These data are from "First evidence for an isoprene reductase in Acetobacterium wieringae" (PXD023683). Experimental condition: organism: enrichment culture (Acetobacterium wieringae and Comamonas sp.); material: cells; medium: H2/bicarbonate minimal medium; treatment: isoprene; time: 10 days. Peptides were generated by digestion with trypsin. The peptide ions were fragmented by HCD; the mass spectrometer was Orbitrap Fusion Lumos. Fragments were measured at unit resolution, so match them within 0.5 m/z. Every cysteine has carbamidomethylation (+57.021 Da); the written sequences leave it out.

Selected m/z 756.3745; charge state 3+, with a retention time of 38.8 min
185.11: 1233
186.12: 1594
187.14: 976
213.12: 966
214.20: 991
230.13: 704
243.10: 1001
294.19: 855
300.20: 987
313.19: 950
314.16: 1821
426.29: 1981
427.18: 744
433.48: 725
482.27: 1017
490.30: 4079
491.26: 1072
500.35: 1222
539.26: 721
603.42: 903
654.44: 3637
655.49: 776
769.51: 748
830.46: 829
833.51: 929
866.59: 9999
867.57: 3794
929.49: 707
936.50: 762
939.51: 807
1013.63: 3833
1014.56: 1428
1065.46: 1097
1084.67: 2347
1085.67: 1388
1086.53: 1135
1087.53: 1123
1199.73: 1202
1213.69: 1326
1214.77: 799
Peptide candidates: {"VISGGPMMGVTQFETEIPVM(+15.99)K": "fairly confident"}
Modifications: oxidation on M20
Chemical formula: C99H163N23O31S3
Monoisotopic mass: 2266.1047 Da
Precursor error: -1.4 ppm
Bonds covered: 9 of 20
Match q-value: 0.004
Neutral mass: 2266.102 Da
Fragment matches: a2 (185.11), b2 (213.12), y2 (294.19), b3 (300.20), y4 (490.30), y4 isotope (491.26), y5 (603.42), b9 (830.46), y7 (833.51), b10 (929.49), y20++ (1084.67)